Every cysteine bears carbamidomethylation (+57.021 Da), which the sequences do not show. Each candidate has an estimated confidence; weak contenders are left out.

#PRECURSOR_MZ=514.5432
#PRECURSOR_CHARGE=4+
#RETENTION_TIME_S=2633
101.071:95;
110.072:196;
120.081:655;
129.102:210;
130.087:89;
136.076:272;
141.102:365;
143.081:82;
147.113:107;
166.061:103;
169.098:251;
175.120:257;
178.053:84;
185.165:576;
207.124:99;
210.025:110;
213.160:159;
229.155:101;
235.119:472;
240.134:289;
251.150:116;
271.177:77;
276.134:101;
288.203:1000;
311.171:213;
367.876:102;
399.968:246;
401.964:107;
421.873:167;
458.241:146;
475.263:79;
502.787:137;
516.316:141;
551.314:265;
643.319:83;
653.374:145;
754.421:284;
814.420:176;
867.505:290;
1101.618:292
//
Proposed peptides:
1. VIPAAAFQGVPHLTHLDLR 0.99
PTMs: none
Theoretical neutral mass: 2054.1425 Da
Mass error: +0.6 ppm
Explained intensity: 78%
Protein: Chondroadherin-like protein (CHADL, Q6NUI6)
Protein positions: 76-94
Measured neutral mass: 2054.144 Da
Labelled peaks: 101.071 (Imm-Q), 110.072 (Imm-H), 120.081 (Imm-F), 141.102 (int. PA-CO), 143.081 (int. AA), 169.098 (int. PA), 175.120 (y_1), 185.165 (a_2), 207.124 (int. PH-CO), 213.160 (b_2), 235.119 (int. PH), 240.134 (int. PAA), 251.150 (int. HL), 271.177 (y_2-NH3), 276.134 (int. FQ), 288.203 (y_2), 311.171 (int. PAAA), 367.876 (y_9+++), 458.241 (int. PAAAF), 502.787 (y_8++), 516.316 (y_4), 551.314 (y_9++), 653.374 (y_5), 754.421 (y_6), 867.505 (y_7), 1101.618 (y_9)

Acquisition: Species: Homo sapiens. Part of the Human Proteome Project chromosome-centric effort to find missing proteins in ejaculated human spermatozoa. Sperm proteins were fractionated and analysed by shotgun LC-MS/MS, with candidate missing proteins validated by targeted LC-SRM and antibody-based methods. Conditions of this sample: material: ejaculated spermatozoa. The proteins underwent trypsin digestion. Precursors were fragmented using HCD.